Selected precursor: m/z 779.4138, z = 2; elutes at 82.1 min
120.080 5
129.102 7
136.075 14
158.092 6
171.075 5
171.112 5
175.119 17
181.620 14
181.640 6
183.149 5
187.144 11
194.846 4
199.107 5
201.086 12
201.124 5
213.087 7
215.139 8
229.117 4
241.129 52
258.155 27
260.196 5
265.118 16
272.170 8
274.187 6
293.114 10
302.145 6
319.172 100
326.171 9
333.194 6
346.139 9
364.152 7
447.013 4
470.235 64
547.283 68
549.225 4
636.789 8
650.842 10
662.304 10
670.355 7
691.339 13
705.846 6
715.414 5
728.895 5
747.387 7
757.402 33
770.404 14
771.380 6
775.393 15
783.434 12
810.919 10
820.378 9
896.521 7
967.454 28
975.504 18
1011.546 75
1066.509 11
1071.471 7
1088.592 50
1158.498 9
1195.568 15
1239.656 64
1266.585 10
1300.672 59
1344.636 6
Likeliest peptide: TRPDLSILDLDSGR (99%)
Modifications: none; Calculated monoisotopic mass: 1556.8158 Da; Intensity explained: 66%; Bonds covered: 10 of 13; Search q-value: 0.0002; Observed mass: 1556.813 Da; Order not fixed by the main ion series: P3-D4, L10-D11, S12-G13
Identified fragments: 158.09 y1-NH3+, 175.12 y1+, 201.12 internal LS, 213.09 internal PD, 229.12 internal DL, 241.13 b2-NH3+, 258.16 b2+, 302.15 y3-NH3+, 319.17 y3+, 326.17 internal PDL, 470.24 b4+, 547.28 y5+, 650.84 y12++, 662.30 y6+, 670.36 b6+, 728.90 y13++, 770.40 precursor-H2O++, 775.39 y7+, 783.43 b7+, 896.52 b8+, 975.50 y9+, 1011.55 b9+, 1088.59 y10+, 1239.66 b11+, 1300.67 y12+

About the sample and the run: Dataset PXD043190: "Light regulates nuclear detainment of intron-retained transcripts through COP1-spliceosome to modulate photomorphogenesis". The material is from Arabidopsis thaliana. Sample details: genotype: DCS3 overexpression (HA tag); treatment: immunoprecipitation bait DCS3 (HA tag). The peptides come from proteins digested with trypsin. Setup: Orbitrap Fusion, HCD.